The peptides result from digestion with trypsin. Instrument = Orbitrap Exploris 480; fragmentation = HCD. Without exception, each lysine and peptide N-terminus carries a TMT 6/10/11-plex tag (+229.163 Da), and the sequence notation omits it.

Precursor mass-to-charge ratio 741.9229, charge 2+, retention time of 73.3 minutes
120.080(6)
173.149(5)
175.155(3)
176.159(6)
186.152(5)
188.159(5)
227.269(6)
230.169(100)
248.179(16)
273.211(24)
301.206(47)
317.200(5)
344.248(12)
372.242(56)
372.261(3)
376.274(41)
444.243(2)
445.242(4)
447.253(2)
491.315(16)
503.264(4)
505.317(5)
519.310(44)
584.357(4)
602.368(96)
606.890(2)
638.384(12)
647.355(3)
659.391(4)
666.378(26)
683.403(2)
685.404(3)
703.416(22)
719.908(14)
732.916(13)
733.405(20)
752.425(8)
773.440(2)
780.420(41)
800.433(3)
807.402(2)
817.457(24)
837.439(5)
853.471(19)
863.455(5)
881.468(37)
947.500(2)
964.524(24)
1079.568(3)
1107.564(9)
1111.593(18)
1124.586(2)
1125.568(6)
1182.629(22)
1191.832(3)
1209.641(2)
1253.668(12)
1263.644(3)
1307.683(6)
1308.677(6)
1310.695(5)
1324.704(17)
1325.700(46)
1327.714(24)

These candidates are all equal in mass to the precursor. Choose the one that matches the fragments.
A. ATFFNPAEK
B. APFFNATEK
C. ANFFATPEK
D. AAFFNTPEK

D, that is, AAFFNTPEK. Tally of matched b and y ions: 5 for A, 5 for B, 9 for C and 15 for D.

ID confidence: 0.99
Peak labels: imm F (120.080), whole tag (230.169), a1 (273.211), b1 (301.206), a2 (344.248), b2 (372.242), y1 (376.274), a3 (491.315), y2 (505.317), b3 (519.310), y3-H2O (584.357), y3 (602.368), a4 (638.384), b4 (666.378), y4-H2O (685.404), y4 (703.416), precursor-H2O++ (732.916), precursor-NH3++ (733.405), a5 (752.425), b5 (780.420), y5-NH3 (800.433), y5 (817.457), a6 (853.471), b6-H2O (863.455), b6 (881.468), y6-NH3 (947.500), y6 (964.524), a8 (1079.568), b8 (1107.564), y7 (1111.593), y8 (1182.629)